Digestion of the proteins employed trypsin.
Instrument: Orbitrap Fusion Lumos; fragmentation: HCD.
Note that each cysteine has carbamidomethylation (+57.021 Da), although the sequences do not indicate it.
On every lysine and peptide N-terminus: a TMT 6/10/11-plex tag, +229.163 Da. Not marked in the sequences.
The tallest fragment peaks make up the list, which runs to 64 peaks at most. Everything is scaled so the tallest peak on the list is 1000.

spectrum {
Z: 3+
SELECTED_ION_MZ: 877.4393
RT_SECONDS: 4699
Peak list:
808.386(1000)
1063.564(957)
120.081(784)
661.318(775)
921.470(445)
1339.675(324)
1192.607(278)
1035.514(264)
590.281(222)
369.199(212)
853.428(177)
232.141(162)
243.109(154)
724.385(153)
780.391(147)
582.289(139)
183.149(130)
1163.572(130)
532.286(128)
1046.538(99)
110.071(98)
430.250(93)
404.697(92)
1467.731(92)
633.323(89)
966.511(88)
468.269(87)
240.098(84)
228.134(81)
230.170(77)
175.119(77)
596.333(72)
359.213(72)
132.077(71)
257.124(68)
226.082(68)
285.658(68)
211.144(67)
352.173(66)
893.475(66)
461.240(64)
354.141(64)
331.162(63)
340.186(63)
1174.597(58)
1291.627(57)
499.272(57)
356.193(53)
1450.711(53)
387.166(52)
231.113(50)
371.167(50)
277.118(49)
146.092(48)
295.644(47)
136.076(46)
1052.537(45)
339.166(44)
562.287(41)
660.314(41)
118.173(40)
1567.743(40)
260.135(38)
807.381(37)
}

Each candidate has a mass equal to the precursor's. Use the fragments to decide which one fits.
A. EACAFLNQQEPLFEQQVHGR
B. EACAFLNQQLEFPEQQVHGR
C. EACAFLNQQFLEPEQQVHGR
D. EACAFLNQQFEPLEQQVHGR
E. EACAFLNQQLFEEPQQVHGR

EACAFLNQQFEPLEQQVHGR, listed as D. Matched b and y ions: 18 for A, 18 for B, 19 for C, 22 for D and 17 for E.

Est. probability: 99%
Ions assigned:
m/z 110.071: imm(H)
m/z 120.081: imm(F)
m/z 175.119: y1
m/z 183.149: int(PL-28)
m/z 211.144: int(PL)
m/z 228.134: int(LN)
m/z 230.170: tag ion
m/z 232.141: y2
m/z 243.109: int(NQ)
m/z 257.124: int(QQ)
m/z 277.118: int(FE)
m/z 340.186: int(EPL)
m/z 352.173: y3-17
m/z 356.193: int(LNQ)
m/z 359.213: b1
m/z 369.199: y3
m/z 371.167: int(NQQ)
m/z 430.250: b2
m/z 468.269: y4
m/z 532.286: y9^2
m/z 562.287: a3
m/z 590.281: b3
m/z 633.323: a4
m/z 661.318: b4
m/z 724.385: y6
m/z 780.391: a5
m/z 808.386: b5
m/z 853.428: y7
m/z 893.475: a6
m/z 921.470: b6
m/z 966.511: y8
m/z 1035.514: b7
m/z 1046.538: y9-17
m/z 1063.564: y9
m/z 1163.572: b8
m/z 1174.597: y10-18
m/z 1192.607: y10
m/z 1291.627: b9
m/z 1339.675: y11
m/z 1450.711: y12-17
m/z 1467.731: y12
m/z 1567.743: b11